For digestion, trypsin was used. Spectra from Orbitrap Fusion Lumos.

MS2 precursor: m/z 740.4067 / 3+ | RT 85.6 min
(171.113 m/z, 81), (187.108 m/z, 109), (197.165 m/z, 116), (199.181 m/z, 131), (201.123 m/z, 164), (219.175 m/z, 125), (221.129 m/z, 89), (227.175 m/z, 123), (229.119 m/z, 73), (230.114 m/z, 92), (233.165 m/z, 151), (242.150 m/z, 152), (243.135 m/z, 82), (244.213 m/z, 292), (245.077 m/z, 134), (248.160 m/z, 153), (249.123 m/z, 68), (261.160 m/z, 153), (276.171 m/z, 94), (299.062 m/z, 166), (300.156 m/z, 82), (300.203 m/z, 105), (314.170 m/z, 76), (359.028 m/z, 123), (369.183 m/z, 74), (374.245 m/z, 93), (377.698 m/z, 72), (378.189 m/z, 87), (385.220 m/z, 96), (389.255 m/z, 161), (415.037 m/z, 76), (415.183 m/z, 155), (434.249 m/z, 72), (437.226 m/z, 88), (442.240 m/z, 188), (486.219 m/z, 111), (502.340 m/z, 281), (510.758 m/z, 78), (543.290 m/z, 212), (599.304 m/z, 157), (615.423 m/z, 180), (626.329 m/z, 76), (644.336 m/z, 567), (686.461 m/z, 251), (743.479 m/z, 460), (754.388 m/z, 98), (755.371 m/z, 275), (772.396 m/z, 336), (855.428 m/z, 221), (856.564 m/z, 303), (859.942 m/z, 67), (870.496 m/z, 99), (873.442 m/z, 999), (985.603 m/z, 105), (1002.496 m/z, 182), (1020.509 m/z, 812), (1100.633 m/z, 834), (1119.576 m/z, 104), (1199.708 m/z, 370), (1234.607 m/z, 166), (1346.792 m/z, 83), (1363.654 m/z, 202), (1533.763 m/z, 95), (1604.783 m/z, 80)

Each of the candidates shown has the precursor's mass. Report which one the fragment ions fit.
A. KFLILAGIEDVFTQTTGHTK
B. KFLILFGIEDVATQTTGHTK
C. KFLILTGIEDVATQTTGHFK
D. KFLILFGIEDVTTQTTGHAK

It's A: KFLILAGIEDVFTQTTGHTK.

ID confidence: confident, 99%
Assigned peaks: 873.442 [y8] | 1100.633 [b10] | 1020.509 [y9] | 644.336 [y6] | 743.479 [b7] | 1199.708 [b11] | 772.396 [y7] | 856.564 [b8] | 502.340 [b4] | 755.371 [y7-NH3] | 686.461 [b6] | 855.428 [y8-H2O] | 543.290 [y5] | 1363.654 [y12] | 442.240 [y4] | 1002.496 [y9-H2O] | 615.423 [b5] | 1234.607 [y11] | 389.255 [b3] | 415.183 [internal GIED] | 261.160 [internal FL] | 248.160 [y2] | 242.150 [internal LAG] | 233.165 [internal FL-CO] | 245.077 [internal ED] | 199.181 [internal LI-CO] | 227.175 [internal LI] | 985.603 [b9] | 1119.576 [y10] | 754.388 [y7-H2O] | 385.220 [y3] | 1533.763 [y14] | 276.171 [b2] | 374.245 [internal FLI] | 230.114 [internal TQ] | 221.129 [internal FT-CO] | 437.226 [y8²⁺] | 378.189 [y7-NH3²⁺] | 300.156 [internal GIE] | 243.135 [internal IE] | 171.113 [internal GI] | 1604.783 [y15] | 510.758 [y9²⁺] | 626.329 [y6-H2O] | 377.698 [y7-H2O²⁺] | 249.123 [internal FT]